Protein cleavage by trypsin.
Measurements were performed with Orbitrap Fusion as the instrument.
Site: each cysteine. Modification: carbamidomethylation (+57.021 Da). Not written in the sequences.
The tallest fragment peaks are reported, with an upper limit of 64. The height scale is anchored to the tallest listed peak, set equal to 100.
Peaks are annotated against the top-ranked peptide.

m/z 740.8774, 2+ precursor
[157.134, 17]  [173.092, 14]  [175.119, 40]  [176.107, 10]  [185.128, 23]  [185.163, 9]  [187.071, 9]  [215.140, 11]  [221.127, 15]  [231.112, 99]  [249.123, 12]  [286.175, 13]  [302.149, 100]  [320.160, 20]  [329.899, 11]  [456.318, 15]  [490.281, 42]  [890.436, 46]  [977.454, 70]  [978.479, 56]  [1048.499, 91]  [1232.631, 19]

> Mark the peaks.
175.119,y1
490.281,y4
890.436,y8
1048.499,y10
1232.631,y12
249.123,b2
320.160,b3
231.112,b2-H2O
302.149,b3-H2O
221.127,a2
157.134,AL-CO internal
173.092,TA internal
185.128,AL internal
187.071,GE internal
286.175,TAL internal

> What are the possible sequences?
FTALASGEVDMLAR [99%]